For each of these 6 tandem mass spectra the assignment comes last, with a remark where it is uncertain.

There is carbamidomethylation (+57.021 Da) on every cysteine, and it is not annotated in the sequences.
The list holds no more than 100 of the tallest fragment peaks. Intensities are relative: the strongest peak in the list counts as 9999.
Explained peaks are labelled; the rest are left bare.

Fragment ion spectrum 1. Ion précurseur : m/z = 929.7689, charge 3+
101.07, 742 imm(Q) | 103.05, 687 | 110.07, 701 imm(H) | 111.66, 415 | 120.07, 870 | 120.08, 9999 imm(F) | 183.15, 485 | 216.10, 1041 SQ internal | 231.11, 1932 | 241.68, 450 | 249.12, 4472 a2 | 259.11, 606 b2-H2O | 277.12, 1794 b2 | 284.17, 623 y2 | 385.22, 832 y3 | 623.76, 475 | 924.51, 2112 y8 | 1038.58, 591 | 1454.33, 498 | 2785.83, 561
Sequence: EFFGSSQLSQFM(ox)DQTNPLSEITHK, tentative, 60%

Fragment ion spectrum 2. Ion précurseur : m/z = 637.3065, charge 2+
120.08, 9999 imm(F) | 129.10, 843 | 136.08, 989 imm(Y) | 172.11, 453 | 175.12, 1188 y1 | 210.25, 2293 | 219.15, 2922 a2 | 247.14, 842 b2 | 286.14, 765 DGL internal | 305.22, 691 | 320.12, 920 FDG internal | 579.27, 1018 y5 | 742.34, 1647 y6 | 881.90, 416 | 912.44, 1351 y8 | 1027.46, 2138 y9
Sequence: VFDGLYSTSER, firm, 99%

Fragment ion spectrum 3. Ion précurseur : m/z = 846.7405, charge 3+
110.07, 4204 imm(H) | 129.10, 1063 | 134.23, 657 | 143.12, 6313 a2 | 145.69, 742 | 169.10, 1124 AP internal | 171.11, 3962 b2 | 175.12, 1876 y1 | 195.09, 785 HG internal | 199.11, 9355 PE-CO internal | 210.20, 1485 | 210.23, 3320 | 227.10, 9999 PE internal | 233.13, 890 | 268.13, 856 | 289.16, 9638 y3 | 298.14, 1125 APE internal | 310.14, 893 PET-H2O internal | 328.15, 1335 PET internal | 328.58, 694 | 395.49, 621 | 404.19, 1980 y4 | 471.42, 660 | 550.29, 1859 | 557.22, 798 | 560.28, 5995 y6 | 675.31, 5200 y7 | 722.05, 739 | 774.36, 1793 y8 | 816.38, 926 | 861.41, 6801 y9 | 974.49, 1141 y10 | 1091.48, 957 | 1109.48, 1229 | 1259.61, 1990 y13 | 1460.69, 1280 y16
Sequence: VAPETGGDLTHGGSPSTLSVDGVDGGR, good, 90%

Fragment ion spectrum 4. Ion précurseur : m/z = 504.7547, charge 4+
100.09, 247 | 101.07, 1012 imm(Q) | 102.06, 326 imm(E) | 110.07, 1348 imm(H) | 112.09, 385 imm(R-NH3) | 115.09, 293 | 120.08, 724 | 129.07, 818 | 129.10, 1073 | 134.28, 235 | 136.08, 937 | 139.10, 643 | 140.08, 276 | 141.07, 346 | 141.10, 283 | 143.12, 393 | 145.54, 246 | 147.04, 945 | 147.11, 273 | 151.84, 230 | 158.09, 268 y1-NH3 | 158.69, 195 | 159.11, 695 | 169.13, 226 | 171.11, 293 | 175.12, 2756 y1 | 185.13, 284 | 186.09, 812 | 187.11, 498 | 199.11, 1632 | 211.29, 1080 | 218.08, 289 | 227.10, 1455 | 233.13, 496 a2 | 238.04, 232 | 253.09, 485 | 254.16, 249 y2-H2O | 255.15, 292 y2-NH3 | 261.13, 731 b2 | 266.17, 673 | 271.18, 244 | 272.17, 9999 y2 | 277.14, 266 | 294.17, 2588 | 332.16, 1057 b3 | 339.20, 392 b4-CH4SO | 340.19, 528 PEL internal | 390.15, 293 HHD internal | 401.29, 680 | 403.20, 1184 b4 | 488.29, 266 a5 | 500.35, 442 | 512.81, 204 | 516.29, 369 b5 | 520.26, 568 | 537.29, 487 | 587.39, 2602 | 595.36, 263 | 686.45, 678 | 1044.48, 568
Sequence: M(ox)LAAIGQPELVDTHHDPR, good, 90%

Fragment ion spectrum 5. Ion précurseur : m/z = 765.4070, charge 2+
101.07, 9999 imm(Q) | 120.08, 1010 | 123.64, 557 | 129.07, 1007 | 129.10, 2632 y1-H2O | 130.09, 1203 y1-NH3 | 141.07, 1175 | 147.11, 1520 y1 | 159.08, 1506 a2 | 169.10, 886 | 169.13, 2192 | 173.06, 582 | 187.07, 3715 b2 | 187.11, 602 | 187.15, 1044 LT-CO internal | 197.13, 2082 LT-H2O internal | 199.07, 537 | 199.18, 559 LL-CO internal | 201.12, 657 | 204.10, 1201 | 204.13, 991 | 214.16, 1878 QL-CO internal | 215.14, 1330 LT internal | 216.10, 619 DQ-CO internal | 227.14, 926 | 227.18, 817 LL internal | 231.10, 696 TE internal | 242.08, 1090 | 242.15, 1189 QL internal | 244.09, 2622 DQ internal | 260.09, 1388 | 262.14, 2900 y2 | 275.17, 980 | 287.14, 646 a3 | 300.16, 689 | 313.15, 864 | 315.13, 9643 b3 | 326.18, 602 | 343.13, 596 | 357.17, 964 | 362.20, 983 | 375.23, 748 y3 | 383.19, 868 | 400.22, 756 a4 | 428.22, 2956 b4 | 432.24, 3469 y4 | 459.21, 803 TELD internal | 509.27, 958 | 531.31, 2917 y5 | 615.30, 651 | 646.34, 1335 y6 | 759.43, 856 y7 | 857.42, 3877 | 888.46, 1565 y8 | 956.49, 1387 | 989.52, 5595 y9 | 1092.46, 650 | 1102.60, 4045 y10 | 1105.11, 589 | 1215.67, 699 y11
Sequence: ADQLLTELDVGIDK, firm, 99%

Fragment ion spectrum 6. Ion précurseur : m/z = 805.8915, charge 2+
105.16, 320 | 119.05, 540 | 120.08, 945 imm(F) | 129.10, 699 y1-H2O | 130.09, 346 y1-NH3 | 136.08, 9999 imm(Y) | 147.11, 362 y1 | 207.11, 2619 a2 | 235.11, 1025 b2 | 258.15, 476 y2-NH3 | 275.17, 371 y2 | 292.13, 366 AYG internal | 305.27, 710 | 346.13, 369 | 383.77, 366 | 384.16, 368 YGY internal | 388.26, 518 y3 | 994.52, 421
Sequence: YAYGYFTDELLQK, good, 90%

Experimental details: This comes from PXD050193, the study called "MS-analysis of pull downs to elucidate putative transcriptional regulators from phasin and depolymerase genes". Taxon: Cupriavidus necator H16. The proteins had been digested by trypsin. Instrument | Q Exactive HF. Multiply charged fragments may be listed at their singly charged m/z, since the data were charge-deconvoluted.